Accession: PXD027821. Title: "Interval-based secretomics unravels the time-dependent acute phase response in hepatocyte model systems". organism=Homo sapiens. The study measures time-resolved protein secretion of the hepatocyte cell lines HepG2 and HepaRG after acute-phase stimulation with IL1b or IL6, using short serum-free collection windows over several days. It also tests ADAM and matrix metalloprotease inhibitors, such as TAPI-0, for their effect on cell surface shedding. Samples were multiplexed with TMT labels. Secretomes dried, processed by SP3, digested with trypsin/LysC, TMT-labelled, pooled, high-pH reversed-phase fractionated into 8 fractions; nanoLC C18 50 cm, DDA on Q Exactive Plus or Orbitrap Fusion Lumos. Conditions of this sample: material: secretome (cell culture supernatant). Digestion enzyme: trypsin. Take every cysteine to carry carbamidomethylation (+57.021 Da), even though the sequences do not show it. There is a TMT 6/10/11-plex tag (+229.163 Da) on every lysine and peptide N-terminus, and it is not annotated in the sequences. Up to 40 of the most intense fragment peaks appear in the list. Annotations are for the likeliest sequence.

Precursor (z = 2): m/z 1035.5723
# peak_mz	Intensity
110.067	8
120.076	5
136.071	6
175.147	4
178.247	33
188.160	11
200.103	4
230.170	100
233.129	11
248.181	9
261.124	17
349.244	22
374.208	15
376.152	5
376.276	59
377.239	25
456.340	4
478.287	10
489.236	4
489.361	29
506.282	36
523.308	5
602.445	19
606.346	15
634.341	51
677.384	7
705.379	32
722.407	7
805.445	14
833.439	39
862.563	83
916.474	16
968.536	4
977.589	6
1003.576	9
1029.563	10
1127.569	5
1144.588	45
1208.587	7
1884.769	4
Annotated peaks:
376.276 y(1)
489.361 y(2)
602.445 y(3)
862.563 y(5)
977.589 y(6)
377.239 b(1)
506.282 b(2)
634.341 b(3)
705.379 b(4)
833.439 b(5)
1208.587 b(8)
916.474 b(6)-CH4SO
1029.563 b(7)-CH4SO
1144.588 b(8)-CH4SO
349.244 a(1)
478.287 a(2)
606.346 a(3)
677.384 a(4)
805.445 a(5)
1003.576 prec-CH4SO++
200.103 internal QA
233.129 internal PY-CO
261.124 internal PY
374.208 internal PYL
376.152 internal M(ox)LD
489.236 internal LDPY
230.170 cleaved tag
Plausible peptides:
1. FEQAQM(ox)LDPYLIK, 99%
PTMs: oxidation on M6
Formula: C90[13C]8H154N18[15N]2O26S
Monoisotopic mass: 2069.1273 Da
Mass error: +1.3 ppm
Backbone bonds with an ion: 10 of 12
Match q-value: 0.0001
From protein: Anaphase-promoting complex subunit 7 (ANAPC7, Q9UJX3)
Organism: Homo sapiens
Observed mass: 2069.130 Da
Residues the ladder does not order: M6-L7, P9-Y10